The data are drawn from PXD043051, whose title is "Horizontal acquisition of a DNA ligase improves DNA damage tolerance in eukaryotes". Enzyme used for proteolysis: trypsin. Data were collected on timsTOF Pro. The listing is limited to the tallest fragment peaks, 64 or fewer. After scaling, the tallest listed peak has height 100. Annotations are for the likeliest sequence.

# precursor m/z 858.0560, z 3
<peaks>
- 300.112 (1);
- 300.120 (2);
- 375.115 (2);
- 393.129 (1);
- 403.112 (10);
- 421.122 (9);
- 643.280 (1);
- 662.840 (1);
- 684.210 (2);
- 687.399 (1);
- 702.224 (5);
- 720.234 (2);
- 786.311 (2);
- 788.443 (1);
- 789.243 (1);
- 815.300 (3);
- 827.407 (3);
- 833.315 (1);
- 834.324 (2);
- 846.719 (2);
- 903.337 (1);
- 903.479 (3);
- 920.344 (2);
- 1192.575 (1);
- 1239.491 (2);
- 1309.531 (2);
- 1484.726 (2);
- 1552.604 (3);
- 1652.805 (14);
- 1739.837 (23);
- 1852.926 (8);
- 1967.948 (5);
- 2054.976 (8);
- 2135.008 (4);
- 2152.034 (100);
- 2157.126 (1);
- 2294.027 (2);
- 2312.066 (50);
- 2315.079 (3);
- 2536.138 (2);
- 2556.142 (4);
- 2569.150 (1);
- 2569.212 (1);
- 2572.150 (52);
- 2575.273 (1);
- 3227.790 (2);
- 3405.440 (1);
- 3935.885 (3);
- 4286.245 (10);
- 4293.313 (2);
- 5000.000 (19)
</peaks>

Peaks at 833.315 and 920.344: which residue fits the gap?
The distance between the peaks is 87.029, which fits the residue mass of serine (S), 87.032.

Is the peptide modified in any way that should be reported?
Yes, as follows: carbamidomethylation on C3 and carbamidomethylation on C11.

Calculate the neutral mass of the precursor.
The expression (m/z − 1.00728) × 3 evaluates to 2571.146 Da.

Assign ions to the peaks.
300.120 -> int. PSD, 393.129 -> a3, 403.112 -> b3-H2O, 421.122 -> b3, 662.840 -> y13^2+, 687.399 -> y7, 702.224 -> b6-H2O, 720.234 -> b6, 788.443 -> y8, 815.300 -> b7-H2O, 833.315 -> b7, 903.479 -> y9, 920.344 -> b8, 1484.726 -> y14, 1552.604 -> b14-H2O, 1652.805 -> y16, 1739.837 -> y17, 1852.926 -> y18, 1967.948 -> y19, 2054.976 -> y20, 2135.008 -> y21-NH3, 2152.034 -> y21, 2294.027 -> y22-H2O, 2312.066 -> y22, 2572.150 -> p

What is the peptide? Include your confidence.
EMC[+57.0215]PSDISPAC[+57.0215]HNAVDTVTVSGPK
Confidence: firm, 99%

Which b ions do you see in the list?
b3, b6, b7 and b8.

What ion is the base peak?
At m/z 2152.034 the ion is y21, which denotes the last 21 residues (PSDISPACHNAVDTVTVSGPK), charge 1+.